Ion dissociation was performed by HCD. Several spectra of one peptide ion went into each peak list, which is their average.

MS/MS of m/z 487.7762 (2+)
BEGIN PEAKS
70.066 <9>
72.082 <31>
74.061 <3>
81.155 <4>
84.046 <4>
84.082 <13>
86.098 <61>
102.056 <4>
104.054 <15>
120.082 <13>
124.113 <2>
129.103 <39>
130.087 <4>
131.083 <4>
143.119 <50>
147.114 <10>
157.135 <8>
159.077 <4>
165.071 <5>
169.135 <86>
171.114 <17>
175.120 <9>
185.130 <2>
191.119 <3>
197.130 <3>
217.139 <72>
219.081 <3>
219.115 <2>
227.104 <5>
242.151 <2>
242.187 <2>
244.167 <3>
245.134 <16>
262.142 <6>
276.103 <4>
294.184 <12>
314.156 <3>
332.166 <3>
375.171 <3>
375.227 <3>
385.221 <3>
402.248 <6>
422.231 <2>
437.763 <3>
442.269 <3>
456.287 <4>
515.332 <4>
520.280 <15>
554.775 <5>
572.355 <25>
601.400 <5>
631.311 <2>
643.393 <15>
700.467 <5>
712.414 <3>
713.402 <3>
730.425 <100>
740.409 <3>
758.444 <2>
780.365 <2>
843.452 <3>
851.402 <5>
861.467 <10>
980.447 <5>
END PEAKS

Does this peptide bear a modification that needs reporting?
Negative.

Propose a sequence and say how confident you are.
LMSAGINIR, 99%

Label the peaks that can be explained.
730.425: y7
217.139: a2
86.098: Imm-L/I
143.119: internal GI-28
572.355: y5
171.114: internal GI
245.134: b2
104.054: Imm-M
643.393: y6
861.467: y8
175.120: y1
402.248: y3
131.083: internal SA-28
515.332: y4
159.077: internal SA
385.221: y3-17
314.156: b3-18
332.166: b3
712.414: y7-18
219.081: internal MS
713.402: y7-17
843.452: y8-18
242.151: internal AGI
422.231: y8-18^2

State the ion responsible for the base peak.
Ion: y7. m/z: 730.425. Corresponds to the last 7 residues (SAGINIR), charge 1+.

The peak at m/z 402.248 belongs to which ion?
The peak at m/z 402.248 is assigned to y3, which represents the last 3 residues (NIR), charge 1+.

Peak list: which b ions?
b2 and b3.